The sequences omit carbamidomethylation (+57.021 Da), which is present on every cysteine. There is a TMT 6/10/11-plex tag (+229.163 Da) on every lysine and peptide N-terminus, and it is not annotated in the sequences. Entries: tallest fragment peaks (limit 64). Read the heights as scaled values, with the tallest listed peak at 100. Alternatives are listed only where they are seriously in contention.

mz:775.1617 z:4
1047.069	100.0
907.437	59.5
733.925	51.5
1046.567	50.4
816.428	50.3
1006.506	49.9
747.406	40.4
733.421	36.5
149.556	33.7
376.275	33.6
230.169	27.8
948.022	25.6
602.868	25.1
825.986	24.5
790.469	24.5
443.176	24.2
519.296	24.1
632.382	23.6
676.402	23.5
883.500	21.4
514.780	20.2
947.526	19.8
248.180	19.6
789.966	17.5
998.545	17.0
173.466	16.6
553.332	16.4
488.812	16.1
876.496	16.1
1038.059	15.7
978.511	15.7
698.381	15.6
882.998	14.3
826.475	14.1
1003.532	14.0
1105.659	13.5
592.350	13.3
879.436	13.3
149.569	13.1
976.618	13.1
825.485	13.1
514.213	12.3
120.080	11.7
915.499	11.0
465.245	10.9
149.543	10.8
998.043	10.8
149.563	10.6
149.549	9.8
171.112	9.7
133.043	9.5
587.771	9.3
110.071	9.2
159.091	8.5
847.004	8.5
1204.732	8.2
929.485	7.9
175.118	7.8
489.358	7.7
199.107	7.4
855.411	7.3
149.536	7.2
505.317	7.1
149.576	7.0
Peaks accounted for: y1 at 376.28, y5 at 976.62, y5 2+ at 488.81, y6 at 1105.66, y6 2+ at 553.33, y7 at 1204.73, y7 2+ at 602.87, y8 2+ at 676.40, y9 2+ at 733.42, y10 2+ at 789.97, y11 2+ at 825.49, y12 2+ at 883.00, y13 2+ at 947.53, y14 2+ at 998.04, y15 2+ at 1046.57, b3 at 519.30, b4 at 632.38, b5 at 747.41, b6 at 907.44, b7 at 1006.51, y15-NH3 2+ at 1038.06, a7 at 978.51, int PT-CO at 171.11, int PT at 199.11, int PTED at 443.18, int PTEDA at 514.21, imm. F at 120.08, imm. C(cam) at 133.04, intact tag at 230.17, y9 2+ 13C at 733.93, y10 2+ 13C at 790.47, y11 2+ 13C at 825.99, y12 2+ 13C at 883.50, y13 2+ 13C at 948.02, y14 2+ 13C at 998.55, y15 2+ 13C at 1047.07
Peptide: TSTIDCVPTEDALNFVEGGEKK (very strong)
PTMs: only the fixed ones
Elemental formula: C126[13C]12H224N29[15N]3O45S
Theoretical neutral mass: 3096.6258 Da
Error: -2.6 ppm
Backbone bonds with an ion: 16 of 21
Protein match: Structural maintenance of chromosomes protein (CTHT_0026200, G0S6B9)
Residues: 1186-1207
Species: Chaetomium thermophilum
Precursor neutral mass: 3096.618 Da

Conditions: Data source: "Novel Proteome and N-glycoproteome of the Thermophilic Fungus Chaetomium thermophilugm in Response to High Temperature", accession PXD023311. The specimen is from Thermochaetoides thermophila. Recorded for this sample: strain: CGMCC 3.17990; material: mycelium; medium: CCM medium; time: 3 days growth; temperature: 30, 50 and 55 °C mixed in one TMT set; fraction: 12. Cleavage enzyme: trypsin. These are HCD spectra acquired on Q Exactive Plus.